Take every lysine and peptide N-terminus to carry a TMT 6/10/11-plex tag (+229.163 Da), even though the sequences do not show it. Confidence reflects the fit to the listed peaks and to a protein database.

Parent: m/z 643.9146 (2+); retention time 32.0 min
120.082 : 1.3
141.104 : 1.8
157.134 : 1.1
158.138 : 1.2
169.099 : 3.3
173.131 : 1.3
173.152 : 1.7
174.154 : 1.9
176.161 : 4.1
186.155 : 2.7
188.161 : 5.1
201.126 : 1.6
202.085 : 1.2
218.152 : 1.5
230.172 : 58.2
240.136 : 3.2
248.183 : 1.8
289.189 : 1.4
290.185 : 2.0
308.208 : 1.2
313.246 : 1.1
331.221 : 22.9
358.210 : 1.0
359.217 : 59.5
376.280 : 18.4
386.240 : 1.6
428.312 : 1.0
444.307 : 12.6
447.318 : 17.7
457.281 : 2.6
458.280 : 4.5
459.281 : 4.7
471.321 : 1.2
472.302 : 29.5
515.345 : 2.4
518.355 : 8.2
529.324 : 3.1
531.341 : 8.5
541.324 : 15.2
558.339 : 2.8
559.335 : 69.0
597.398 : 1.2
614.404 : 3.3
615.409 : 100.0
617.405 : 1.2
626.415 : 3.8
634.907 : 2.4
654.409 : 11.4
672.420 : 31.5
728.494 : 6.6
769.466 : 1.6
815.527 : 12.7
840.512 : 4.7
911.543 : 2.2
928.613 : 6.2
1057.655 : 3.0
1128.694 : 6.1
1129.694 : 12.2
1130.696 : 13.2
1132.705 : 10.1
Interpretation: EISIPAAK [high, 99%]
PTMs: only the fixed ones
Chemical formula: C53[13C]8H105N11[15N]2O16
Error: +10.5 ppm
Bonds covered: 7 of 7
Order not fixed by the main ion series: none
Identified fragments:
120.082 : 1.3 = unknown
141.104 : 1.8 = PA-CO internal
157.134 : 1.1 = unknown
158.138 : 1.2 = unknown
169.099 : 3.3 = PA internal
173.131 : 1.3 = IS-CO internal
173.152 : 1.7 = unknown
174.154 : 1.9 = unknown
176.161 : 4.1 = unknown
186.155 : 2.7 = unknown
188.161 : 5.1 = unknown
201.126 : 1.6 = IS internal
202.085 : 1.2 = unknown
218.152 : 1.5 = unknown
230.172 : 58.2 = cleaved tag
240.136 : 3.2 = PAA internal
248.183 : 1.8 = unknown
289.189 : 1.4 = unknown
290.185 : 2.0 = unknown
308.208 : 1.2 = y4^2
313.246 : 1.1 = unknown
331.221 : 22.9 = a1
358.210 : 1.0 = unknown
359.217 : 59.5 = b1
376.280 : 18.4 = y1
386.240 : 1.6 = unknown
428.312 : 1.0 = unknown
444.307 : 12.6 = a2
447.318 : 17.7 = y2
457.281 : 2.6 = unknown
458.280 : 4.5 = unknown
459.281 : 4.7 = unknown
471.321 : 1.2 = unknown
472.302 : 29.5 = b2
515.345 : 2.4 = unknown
518.355 : 8.2 = y3
529.324 : 3.1 = unknown
531.341 : 8.5 = a3
541.324 : 15.2 = b3-H2O
558.339 : 2.8 = unknown
559.335 : 69.0 = b3
597.398 : 1.2 = y4-H2O
614.404 : 3.3 = unknown
615.409 : 100.0 = y4
617.405 : 1.2 = unknown
626.415 : 3.8 = unknown
634.907 : 2.4 = prec-H2O^2
654.409 : 11.4 = b4-H2O
672.420 : 31.5 = b4
728.494 : 6.6 = y5
769.466 : 1.6 = unknown
815.527 : 12.7 = y6
840.512 : 4.7 = b6
911.543 : 2.2 = b7
928.613 : 6.2 = y7
1057.655 : 3.0 = unknown
1128.694 : 6.1 = unknown
1129.694 : 12.2 = unknown
1130.696 : 13.2 = unknown
1132.705 : 10.1 = unknown

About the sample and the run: A single TMT-labelled proteomics run of an Erwinia sample, apparently testing acquisition settings (Top10 HCD, isolation width 2, stepped collision energy 45, 60 min gradient). Enzyme: trypsin. The experiment used HCD for fragmentation.